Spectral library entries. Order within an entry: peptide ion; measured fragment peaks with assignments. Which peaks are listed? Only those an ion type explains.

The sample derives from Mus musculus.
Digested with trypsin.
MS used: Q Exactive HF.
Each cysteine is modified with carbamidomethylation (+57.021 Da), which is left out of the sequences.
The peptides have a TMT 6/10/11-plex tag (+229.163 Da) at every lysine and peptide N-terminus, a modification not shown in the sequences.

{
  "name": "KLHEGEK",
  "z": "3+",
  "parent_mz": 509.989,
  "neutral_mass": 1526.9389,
  "mz": [110.07,230.17,294.22,350.76,376.28,419.29,483.81,505.32,562.34,576.84,587.43,673.38,691.38,828.44,941.53],
  "rel": [24,100,20,13,28,18,9,3,39,7,17,4,29,18,6],
  "label": ["imm(H)","tag ion","b1++","b2++","y1","b3++","b4++","y2","y3","b6++","b1","y4-H2O","y4","y5","y6"]
}
Reliability: near certain, 99%

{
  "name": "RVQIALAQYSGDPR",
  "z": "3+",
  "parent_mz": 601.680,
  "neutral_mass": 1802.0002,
  "mz": [101.07,112.09,136.08,157.11,158.09,175.12,185.13,200.10,230.17,254.16,255.15,272.17,307.20,363.74,399.26,455.81,468.31,485.34,491.33,555.35,596.37,613.40,698.49,709.46,726.49,769.53,780.50,797.52,882.61,893.58,910.61,953.65,981.65,1081.71,1109.70],
  "rel": [7,4,18,2,6,46,3,3,59,5,13,100,3,4,17,11,3,2,8,8,10,3,5,6,3,5,8,9,6,3,5,8,6,5,4],
  "label": ["imm(Q)","imm(R-NH3)","imm(Y)","y1-H2O","y1-NH3","y1","int. IA","int. AQ","tag ion","y2-H2O","y2-NH3","y2","b3++","b4++","b5++","b6++","b2-NH3","b2","b7++","b8++","b3-NH3","b3","a4","b4-NH3","b4","a5","b5-NH3","b5","a6","b6-NH3","b6","a7","b7","a8","b8"]
}
Reliability: very likely, 90%

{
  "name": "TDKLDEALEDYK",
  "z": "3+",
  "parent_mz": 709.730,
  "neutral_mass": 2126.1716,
  "mz": [136.08,230.17,303.22,331.22,376.28,402.26,446.25,458.80,516.31,539.34,580.83,586.38,616.35,654.37,672.90,783.41,794.93,896.49,967.53,1031.61,1096.57,1160.66,1211.60,1588.85],
  "rel": [11,100,3,4,34,3,30,3,72,59,34,3,21,15,3,16,20,8,5,8,10,8,4,3],
  "label": ["imm(Y)","tag ion","a1","b1","y1","b3++","b2","b4++","b5++","y2","b6++","int. DKL","b7++","y3","b8++","y4","b10++","y5","y6","b5","y7","b6","y8","b10"]
}
Reliability: very likely, 90%

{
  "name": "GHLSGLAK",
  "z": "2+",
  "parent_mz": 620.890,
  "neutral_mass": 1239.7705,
  "mz": [110.07,223.16,230.17,251.15,259.20,287.19,376.28,396.26,424.25,447.31,509.34,537.34,560.40,596.37,606.36,617.42,624.37,663.37,681.39,704.45,766.48,794.47,817.54,865.51,954.60],
  "rel": [37,6,100,5,8,31,41,27,43,20,12,18,5,3,3,15,10,2,16,30,11,14,14,6,3],
  "label": ["imm(H)","int. HL-CO","tag ion","int. HL","a1","b1","y1","a2","b2","y2","a3","b3","y3","a4","b4-H2O","y4","b4","b5-H2O","b5","y5","a6","b6","y6","b7","y7"]
}
Reliability: very likely, 90%

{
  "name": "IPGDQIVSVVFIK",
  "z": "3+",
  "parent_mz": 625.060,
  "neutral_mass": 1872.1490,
  "mz": [101.07,120.08,159.11,169.10,187.11,230.17,268.17,270.11,286.18,315.26,343.25,376.28,398.17,489.36,497.33,511.25,612.36,636.43,712.42,735.50,740.42,825.50,834.57,853.50,921.60,952.57,1021.59],
  "rel": [6,16,6,3,10,48,3,8,5,15,50,87,11,43,8,3,47,43,7,20,100,4,3,21,7,3,15],
  "label": ["imm(Q)","imm(F)","int. VS-CO","int. VS-H2O","int. VS","tag ion","int. VSV-H2O","int. PGD","int. VSV","a1","b1","y1","int. PGDQ","y2","b3","int. PGDQI","b4","y3","a5","y4","b5","a6","y5","b6","y6","b7","b8-H2O"]
}
Reliability: near certain, 99%